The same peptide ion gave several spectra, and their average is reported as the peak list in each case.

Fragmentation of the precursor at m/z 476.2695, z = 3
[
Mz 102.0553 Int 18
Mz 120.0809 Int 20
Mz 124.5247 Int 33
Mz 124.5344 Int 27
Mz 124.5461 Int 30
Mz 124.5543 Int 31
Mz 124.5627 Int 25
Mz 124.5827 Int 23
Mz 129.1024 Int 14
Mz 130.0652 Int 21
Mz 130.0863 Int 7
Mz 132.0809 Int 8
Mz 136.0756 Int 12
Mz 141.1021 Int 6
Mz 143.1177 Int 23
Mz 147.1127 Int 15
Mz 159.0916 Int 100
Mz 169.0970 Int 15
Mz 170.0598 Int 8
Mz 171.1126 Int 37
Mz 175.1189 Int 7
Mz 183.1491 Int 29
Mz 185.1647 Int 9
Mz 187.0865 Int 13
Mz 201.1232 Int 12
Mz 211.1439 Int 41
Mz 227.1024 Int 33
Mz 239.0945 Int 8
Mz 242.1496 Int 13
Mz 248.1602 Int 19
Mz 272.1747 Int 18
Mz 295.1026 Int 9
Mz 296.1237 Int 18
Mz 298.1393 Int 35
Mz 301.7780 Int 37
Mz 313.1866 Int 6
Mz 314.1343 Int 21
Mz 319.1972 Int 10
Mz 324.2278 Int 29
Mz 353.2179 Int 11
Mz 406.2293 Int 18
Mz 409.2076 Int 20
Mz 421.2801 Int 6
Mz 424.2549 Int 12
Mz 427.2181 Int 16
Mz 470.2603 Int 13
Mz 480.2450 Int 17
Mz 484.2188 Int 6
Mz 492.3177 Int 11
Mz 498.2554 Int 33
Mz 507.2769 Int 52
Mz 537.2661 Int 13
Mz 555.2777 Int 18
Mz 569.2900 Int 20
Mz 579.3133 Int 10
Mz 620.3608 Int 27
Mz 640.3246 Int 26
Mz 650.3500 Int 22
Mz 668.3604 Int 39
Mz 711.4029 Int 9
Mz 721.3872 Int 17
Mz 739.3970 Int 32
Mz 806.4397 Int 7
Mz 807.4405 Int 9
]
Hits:
1. PILPAEWLTSATK - very high, 99%
Molecular formula: C67H107N15O19; Monoisotopic mass: 1425.7868 Da; Intensity explained: 37%; Protein: S-adenosylmethionine synthase (metK, P0A817); Organism: Escherichia coli
Peak annotations: E immonium = 102.0553, y2²⁺ = 124.5827, y1-H2O = 129.1024, y1-NH3 = 130.0863, y1 = 147.1127, W immonium = 159.0916, a2 = 183.1491, b2 = 211.1439, y2 = 248.1602, internal PAE = 298.1393, y3 = 319.1972, b3 = 324.2278, y4 = 406.2293, b4 = 421.2801, prec-H2O³⁺ = 470.2603, internal PAEW = 484.2188, b5 = 492.3177, y5 = 507.2769, y6 = 620.3608, y7 = 806.4397, b7 = 807.4405

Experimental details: Organism of origin: Escherichia coli. The technique used to fragment the peptides was HCD.